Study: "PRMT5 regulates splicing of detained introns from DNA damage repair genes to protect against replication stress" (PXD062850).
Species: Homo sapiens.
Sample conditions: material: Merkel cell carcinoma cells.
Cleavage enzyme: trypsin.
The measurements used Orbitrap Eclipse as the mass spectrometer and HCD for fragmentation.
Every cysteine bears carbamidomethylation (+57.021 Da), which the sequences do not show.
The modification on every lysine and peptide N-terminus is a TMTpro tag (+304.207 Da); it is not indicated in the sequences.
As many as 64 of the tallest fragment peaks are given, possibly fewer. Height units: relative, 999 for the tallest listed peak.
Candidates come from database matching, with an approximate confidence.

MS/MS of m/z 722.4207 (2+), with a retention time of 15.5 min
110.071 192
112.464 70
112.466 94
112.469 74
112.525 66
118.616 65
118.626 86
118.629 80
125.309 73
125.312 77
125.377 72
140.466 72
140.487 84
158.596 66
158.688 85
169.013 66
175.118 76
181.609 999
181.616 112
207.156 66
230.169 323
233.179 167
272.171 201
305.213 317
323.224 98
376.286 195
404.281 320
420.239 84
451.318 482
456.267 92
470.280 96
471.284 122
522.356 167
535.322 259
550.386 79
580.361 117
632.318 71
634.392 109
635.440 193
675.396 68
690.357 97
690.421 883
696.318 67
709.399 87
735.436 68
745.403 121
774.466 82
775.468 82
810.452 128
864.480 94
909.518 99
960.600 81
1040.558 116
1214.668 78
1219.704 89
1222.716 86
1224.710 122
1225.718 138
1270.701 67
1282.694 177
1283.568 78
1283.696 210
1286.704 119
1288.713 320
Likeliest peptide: VMVTEEK
Confidence: confident
Alternatives: nothing close
Monoisotopic mass: 1442.8300 Da
Error: -2.2 ppm
Intensity explained: 25%
Bonds covered: 6 of 6
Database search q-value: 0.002
From protein: Ribonuclease H2 subunit C (RNASEH2C, Q8TDP1)
Residues: 83-89
Order not fixed by the main ion series: none
Explained peaks: y(1)+ 451.318, b(1)+ 404.281, tag ion 305.213, b(2)+ 535.322, a(1)+ 376.286, y(4)+ 810.452, y(2)+ 580.361, y(6)+ 1040.558, b(3)+ 634.392, y(5)+ 909.518, b(5)+ 864.480, y(3)+ 709.399, b(4)+ 735.436